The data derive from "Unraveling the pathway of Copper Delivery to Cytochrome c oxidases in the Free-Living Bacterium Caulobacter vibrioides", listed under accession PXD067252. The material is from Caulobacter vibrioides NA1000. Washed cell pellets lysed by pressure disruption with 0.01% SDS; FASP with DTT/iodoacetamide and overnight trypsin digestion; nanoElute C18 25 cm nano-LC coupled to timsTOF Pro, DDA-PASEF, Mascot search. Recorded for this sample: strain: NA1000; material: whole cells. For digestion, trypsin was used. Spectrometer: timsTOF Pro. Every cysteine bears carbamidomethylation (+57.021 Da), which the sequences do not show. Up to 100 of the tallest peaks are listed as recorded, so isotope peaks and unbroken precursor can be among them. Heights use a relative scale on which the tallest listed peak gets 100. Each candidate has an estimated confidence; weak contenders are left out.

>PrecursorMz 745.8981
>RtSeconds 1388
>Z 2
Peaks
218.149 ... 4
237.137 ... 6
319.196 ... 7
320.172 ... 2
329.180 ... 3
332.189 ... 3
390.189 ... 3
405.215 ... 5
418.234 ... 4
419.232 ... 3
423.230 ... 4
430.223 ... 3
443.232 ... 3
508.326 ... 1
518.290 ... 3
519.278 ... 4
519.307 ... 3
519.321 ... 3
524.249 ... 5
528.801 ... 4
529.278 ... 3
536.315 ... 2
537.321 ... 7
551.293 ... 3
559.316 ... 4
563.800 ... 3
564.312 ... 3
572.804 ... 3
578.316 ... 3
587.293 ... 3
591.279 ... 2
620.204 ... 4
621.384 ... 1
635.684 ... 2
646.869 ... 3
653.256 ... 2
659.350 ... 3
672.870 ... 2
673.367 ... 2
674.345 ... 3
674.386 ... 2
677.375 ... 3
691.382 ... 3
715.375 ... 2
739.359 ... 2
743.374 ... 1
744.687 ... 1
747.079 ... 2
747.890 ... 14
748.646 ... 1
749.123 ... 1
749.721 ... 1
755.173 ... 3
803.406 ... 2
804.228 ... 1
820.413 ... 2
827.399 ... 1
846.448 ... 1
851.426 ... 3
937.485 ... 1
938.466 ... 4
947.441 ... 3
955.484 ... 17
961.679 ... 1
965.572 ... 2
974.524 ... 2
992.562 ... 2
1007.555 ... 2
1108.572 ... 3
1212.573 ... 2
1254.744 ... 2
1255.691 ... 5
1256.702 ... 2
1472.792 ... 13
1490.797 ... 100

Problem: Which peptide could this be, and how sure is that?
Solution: HVVSIHEGLTAEAK
Confidence: near certain, 99%

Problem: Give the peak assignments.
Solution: 218.149 y2; 237.137 b2; 329.180 y3-H2O; 418.234 y4; 423.230 b4; 430.223 b8²⁺; 508.326 a5; 519.278 y5; 536.315 b5; 563.800 b11-H2O²⁺; 572.804 b11²⁺; 677.375 y13²⁺; 937.485 y9-H2O; 938.466 y9-NH3; 955.484 y9; 1490.797 prec

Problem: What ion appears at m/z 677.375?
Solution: The m/z 677.375 peak is y13²⁺, meaning the last 13 residues (VVSIHEGLTAEAK), charge 2+.